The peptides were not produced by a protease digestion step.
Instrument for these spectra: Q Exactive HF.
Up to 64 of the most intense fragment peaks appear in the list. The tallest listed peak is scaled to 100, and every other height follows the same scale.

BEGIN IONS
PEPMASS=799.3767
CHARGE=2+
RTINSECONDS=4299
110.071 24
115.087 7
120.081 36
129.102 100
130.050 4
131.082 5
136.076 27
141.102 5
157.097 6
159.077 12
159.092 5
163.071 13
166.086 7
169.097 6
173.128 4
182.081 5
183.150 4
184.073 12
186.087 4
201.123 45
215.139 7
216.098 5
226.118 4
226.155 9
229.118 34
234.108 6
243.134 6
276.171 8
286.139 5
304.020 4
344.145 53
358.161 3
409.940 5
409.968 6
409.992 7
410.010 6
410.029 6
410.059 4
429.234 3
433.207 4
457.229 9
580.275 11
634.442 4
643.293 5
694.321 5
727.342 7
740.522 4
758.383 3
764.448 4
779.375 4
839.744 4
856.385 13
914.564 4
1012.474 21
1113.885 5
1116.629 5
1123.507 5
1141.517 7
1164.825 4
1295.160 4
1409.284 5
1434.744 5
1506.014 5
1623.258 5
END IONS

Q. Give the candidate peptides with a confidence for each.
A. DIDLEGVEFKSMASG (secure, 99%)

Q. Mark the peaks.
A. 120.081 is imm. F, 129.102 is internal GV-28, 131.082 is internal AS-28, 157.097 is internal GV, 159.077 is internal AS, 163.071 is y2, 201.123 is a2, 215.139 is internal LE-28, 216.098 is y3-18, 229.118 is b2, 234.108 is y3, 243.134 is internal LE, 276.171 is internal FK, 286.139 is internal EGV, 344.145 is b3, 358.161 is internal DLE, 429.234 is a4, 433.207 is internal GVEF, 457.229 is b4, 580.275 is y6, 643.293 is b6, 727.342 is y7, 856.385 is y8, 1012.474 is y10, 1123.507 is y11-18, 1141.517 is y11

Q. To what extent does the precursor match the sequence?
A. From the calculated m/z, 799.3743, an error of +2.9 ppm follows.

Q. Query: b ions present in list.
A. b2, b3, b4 and b6.

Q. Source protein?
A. DENN domain-containing protein 11 (DENND11, A4D1U4, Homo sapiens), residues 100 to 114.